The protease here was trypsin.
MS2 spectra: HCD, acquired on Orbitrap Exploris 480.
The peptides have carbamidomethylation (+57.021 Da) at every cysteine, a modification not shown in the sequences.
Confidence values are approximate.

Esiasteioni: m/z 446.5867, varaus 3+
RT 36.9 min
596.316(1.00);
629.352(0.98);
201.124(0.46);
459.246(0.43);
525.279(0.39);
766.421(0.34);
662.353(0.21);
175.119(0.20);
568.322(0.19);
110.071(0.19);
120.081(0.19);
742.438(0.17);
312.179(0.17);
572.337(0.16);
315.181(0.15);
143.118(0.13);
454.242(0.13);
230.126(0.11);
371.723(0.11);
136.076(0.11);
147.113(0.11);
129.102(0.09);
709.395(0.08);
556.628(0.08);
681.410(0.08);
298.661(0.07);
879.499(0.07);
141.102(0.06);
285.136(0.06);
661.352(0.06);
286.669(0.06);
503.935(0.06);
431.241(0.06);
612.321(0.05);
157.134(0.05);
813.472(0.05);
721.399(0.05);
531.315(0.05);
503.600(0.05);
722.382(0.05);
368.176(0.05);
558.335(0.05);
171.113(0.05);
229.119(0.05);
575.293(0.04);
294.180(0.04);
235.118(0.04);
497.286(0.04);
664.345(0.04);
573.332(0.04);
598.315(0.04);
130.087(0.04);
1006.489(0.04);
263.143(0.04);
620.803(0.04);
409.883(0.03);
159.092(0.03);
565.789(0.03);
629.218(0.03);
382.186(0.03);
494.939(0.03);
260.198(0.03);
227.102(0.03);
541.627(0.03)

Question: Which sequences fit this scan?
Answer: RPEAAALGLFHR, 0.99

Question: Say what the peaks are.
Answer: b6 at 596.32 | y5 at 629.35 | y3 at 459.25 | b5 at 525.28 | b8 at 766.42 | y1 at 175.12 | a6 at 568.32 | imm H at 110.07 | imm F at 120.08 | y6 at 742.44 | y2 at 312.18 | y4 at 572.34 | y5++ at 315.18 | internal LG-CO at 143.12 | b4 at 454.24 | y3++ at 230.13 | y6++ at 371.72 | b7 at 709.40 | b6++ at 298.66 | b9 at 879.50 | internal FH at 285.14 | y4++ at 286.67 | y5-NH3 at 612.32 | y7 at 813.47 | internal LG at 171.11 | a5 at 497.29 | b5++ at 263.14 | internal PE at 227.10

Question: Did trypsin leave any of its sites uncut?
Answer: No.